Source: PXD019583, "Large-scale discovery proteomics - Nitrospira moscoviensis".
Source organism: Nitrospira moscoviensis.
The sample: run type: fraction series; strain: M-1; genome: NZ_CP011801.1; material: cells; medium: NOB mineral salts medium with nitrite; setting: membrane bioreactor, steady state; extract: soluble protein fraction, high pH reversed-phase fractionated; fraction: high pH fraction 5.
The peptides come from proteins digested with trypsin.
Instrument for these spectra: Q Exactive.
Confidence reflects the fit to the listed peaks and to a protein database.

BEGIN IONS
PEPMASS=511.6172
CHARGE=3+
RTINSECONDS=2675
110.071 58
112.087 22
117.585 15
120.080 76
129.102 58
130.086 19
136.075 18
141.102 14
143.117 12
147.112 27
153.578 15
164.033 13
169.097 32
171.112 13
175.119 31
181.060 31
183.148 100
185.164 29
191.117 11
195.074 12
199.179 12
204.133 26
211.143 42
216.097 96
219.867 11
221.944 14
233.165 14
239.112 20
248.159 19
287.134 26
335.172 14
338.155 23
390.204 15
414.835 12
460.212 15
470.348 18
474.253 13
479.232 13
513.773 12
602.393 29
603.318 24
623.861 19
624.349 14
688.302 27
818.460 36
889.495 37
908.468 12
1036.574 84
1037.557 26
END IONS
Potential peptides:
* SQAPIFASESVIRK | secure, 99%
PTMs: none; Mass error: -4.0 ppm; Share of listed intensity explained: 40%; Source protein: BFN domain-containing protein (NITMOv2_1764, A0A0K2GBD7); Protein's organism: Nitrospira moscoviensis; Measured neutral mass: 1531.830 Da; Stretches of unproven order: S1-Q2, P4-I5, S8-E9, S10-R13
Matched peaks:
ion	m/z
b2	216.10
y9	1036.57
imm. F	120.08
y1-H2O	129.10
y8	889.50
y7	818.46
y5	602.39
y1	147.11
b3	287.13
imm. R-NH3	112.09
y11++	623.86
y1-NH3	130.09